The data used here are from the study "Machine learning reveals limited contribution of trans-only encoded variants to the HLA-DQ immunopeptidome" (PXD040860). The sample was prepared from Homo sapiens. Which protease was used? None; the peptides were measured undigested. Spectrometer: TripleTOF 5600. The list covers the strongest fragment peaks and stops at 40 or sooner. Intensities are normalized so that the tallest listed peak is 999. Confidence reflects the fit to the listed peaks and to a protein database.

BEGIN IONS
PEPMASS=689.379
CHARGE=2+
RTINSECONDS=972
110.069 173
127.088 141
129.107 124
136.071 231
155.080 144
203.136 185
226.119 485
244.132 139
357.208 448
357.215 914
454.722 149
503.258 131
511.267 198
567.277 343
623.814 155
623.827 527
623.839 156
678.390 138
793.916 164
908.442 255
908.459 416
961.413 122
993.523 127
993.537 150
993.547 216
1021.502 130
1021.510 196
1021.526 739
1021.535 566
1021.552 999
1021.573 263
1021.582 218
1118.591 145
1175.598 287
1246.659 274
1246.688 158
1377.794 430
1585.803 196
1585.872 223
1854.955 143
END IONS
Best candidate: KAVEHLDDLPGAL [0.99]
Formula: C61H100N16O20
Cleavages seen: 6 of 12
Protein's organism: Bos taurus
Peak annotations: {"immonium H": 110.069, "y2": 203.136, "internal PGA": 226.119, "y4": 357.215, "b8(2+)": 454.722, "b9(2+)": 511.267, "b12(2+)": 623.827, "b6": 678.390, "b8": 908.442, "a9": 993.537, "b9": 1021.535, "b10": 1118.591, "b11": 1175.598, "b12": 1246.659}